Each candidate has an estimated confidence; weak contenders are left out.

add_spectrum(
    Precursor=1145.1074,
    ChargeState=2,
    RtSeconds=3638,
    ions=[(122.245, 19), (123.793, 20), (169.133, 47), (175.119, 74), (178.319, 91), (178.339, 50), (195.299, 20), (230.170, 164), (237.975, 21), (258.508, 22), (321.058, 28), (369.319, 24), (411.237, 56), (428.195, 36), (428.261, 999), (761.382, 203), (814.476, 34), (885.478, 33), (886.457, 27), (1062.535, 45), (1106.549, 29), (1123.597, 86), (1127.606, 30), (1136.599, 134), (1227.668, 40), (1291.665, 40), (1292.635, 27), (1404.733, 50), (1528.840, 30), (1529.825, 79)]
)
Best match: K(tmt)AC(cam)GDSTLTQITAGLDPVGR
Confidence in the match: 60%
Runners-up: (tmt)-KAC(cam)GDSTLTQITAGLDPVGR [30%]
Too few site-determining ions to place the modification firmly.
Protein match: Guanine nucleotide-binding protein G(I)/G(S)/G(T) subunit beta-2 (GNB2, P62879)
Neutral mass: 2288.200 Da
Fragment assignments, assuming the first:
mz,ion
175.119,y1
230.170,tag ion
411.237,y4-NH3
428.261,y4
761.382,b5
885.478,y9
1062.535,b8
1136.599,p-NH3 2+
1227.668,y12
1404.733,b11
1528.840,y15

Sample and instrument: Sample: Homo sapiens. Experimental condition: material: cultured cells. The peptides result from digestion with trypsin. Instrument: Orbitrap Fusion Lumos; fragmentation: HCD.